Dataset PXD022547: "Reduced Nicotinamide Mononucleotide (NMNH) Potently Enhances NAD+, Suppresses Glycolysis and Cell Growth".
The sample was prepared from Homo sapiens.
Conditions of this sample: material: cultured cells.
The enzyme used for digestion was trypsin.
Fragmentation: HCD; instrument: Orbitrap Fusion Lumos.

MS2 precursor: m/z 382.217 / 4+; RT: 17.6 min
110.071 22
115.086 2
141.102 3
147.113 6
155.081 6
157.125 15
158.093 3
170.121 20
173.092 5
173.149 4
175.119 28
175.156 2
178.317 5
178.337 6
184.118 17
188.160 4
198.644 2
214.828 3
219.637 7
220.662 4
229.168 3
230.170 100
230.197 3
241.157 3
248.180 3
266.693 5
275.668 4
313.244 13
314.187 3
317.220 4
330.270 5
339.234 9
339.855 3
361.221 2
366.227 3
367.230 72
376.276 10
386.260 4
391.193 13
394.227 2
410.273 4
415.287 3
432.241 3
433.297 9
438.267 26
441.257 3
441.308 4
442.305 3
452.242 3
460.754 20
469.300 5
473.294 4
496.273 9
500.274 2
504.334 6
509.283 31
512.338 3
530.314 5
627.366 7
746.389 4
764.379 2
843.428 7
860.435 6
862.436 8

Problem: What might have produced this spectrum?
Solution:
  [TMT6plex]-HAAPGK[TMT6plex]DTDR	99%

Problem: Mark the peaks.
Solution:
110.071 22 immonium H
115.086 2 unassigned
141.102 3 unassigned
147.113 6 unassigned
155.081 6 internal PG
157.125 15 unassigned
158.093 3 y1-NH3
170.121 20 unassigned
173.092 5 unassigned
173.149 4 unassigned
175.119 28 y1
175.156 2 unassigned
178.317 5 unassigned
178.337 6 unassigned
184.118 17 b1 2+
188.160 4 unassigned
198.644 2 unassigned
214.828 3 unassigned
219.637 7 b2 2+
220.662 4 unassigned
229.168 3 unassigned
230.170 100 intact tag
230.197 3 unassigned
241.157 3 unassigned
248.180 3 unassigned
266.693 5 unassigned
275.668 4 unassigned
313.244 13 unassigned
314.187 3 unassigned
317.220 4 unassigned
330.270 5 unassigned
339.234 9 a1
339.855 3 y7 3+
361.221 2 unassigned
366.227 3 unassigned
367.230 72 b1
376.276 10 unassigned
386.260 4 unassigned
391.193 13 y3
394.227 2 unassigned
410.273 4 a2
415.287 3 internal GK[TMT6plex]
432.241 3 y5 2+
433.297 9 unassigned
438.267 26 b2
441.257 3 unassigned
441.308 4 unassigned
442.305 3 unassigned
452.242 3 y6-NH3 2+
460.754 20 y6 2+
469.300 5 unassigned
473.294 4 internal K[TMT6plex]D
496.273 9 unassigned
500.274 2 y7-H2O 2+
504.334 6 unassigned
509.283 31 y7 2+
512.338 3 internal PGK[TMT6plex]
530.314 5 internal GK[TMT6plex]D
627.366 7 internal PGK[TMT6plex]D
746.389 4 unassigned
764.379 2 unassigned
843.428 7 unassigned
860.435 6 unassigned
862.436 8 unassigned

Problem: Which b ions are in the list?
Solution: b1 and b2.

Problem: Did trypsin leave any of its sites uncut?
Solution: Missed sites: 1, after K6.

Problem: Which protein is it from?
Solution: Triple functional domain protein (TRIO, O75962), residues 2516 to 2525.

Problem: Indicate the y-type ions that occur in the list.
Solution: y1, y3, y5, y6 and y7.